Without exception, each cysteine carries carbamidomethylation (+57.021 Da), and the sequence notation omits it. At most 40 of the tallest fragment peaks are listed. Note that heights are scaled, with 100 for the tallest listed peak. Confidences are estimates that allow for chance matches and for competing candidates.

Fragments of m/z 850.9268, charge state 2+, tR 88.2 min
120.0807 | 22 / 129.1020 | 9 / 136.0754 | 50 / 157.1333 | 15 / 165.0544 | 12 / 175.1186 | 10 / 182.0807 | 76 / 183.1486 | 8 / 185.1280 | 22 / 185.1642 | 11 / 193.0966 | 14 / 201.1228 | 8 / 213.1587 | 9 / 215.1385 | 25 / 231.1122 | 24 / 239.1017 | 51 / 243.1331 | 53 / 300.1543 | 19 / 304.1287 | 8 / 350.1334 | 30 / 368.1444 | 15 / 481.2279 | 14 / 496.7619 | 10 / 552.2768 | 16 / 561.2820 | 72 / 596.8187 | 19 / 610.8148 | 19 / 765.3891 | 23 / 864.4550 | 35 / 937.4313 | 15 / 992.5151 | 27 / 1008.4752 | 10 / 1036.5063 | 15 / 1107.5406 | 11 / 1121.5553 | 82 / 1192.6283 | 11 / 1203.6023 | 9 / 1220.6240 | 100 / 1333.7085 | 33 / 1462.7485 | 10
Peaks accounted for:
mz,ion
136.0754,imm. Y
157.1333,a2
182.0807,y1
185.1280,b2
185.1642,int VL-CO
213.1587,int VL
215.1385,int EL-CO
239.1017,y2
243.1331,int EL
300.1543,int LEG
350.1334,y3-H2O
368.1444,y3
481.2279,y4
496.7619,b9++
552.2768,b10-H2O++
561.2820,b10++
610.8148,b11++
765.3891,b7
864.4550,b8
992.5151,b9
1121.5553,b10
1192.6283,a11
1203.6023,b11-NH3
1220.6240,b11
1333.7085,b12
1462.7485,b13
Possible identities:
- LASELNHVQEVLEGY 99%
PTMs: none | Formula: C75H117N19O26 | Error: -1.6 ppm | Bond coverage: 9 of 14 | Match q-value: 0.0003 | Neutral mass: 1699.839 Da

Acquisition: The origin of the sample is Homo sapiens. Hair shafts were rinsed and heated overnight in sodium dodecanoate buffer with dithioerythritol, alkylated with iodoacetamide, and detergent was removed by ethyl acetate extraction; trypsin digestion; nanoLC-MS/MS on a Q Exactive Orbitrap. Proteolysis was carried out with trypsin. Mass spectrometer: Q Exactive. Fragmentation method: HCD.